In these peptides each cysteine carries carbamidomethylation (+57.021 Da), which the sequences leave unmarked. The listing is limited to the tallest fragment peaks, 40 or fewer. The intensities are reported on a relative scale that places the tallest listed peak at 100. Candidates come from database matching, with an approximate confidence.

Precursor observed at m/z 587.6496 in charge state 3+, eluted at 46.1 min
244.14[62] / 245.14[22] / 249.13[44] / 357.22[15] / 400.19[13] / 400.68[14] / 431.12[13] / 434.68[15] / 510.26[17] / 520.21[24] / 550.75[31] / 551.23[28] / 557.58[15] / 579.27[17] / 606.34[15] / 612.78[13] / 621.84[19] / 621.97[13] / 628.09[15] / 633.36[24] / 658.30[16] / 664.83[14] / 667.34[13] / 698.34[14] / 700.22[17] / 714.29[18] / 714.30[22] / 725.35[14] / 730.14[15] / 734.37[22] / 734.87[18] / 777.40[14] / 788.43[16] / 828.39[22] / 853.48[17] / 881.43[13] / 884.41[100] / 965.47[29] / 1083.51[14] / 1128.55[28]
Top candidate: YLQDHGLGPFLYIPK, probability 90%
Elemental formula: C86H125N19O21 | Calculated monoisotopic mass: 1759.9297 Da | Precursor error: -1.6 ppm | Intensity explained: 37% | Bonds covered: 5 of 14 | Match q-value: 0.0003 | From protein: malate synthase (MS-ICL, Q8LPA6) | Measured neutral mass: 1759.927 Da
Ion assignments: {"244.14": "y2", "249.13": "a2", "357.22": "y3", "520.21": "b4 or y4", "633.36": "y5", "714.30": "b6", "884.41": "b8", "1128.55": "b10"}

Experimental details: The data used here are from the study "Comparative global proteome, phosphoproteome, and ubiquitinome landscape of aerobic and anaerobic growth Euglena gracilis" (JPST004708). Species sampled: Euglena gracilis. Euglena gracilis cells were grown aerobically in nitrogen-free medium and then shifted to sealed, dark, non-shaken anaerobic incubation for 2 days, to study metabolic adaptation to anoxia. Global proteome, phosphoproteome and ubiquitome were profiled with three biological replicates per condition; these runs are the ubiquitinome (K-GG enriched) set. Conditions of this sample: strain: NIES-48; material: cells; treatment: anaerobic (sealed, dark, no shaking, 2 days); medium: nitrogen-free modified Cramer-Myers medium pH 3.5; extract: K-epsilon-GG ubiquitin remnant peptide enrichment; method: timsTOF HT, 60 min gradient, DDA. Digestion: trypsin. The fragment scans are low resolution (about ±0.5 m/z).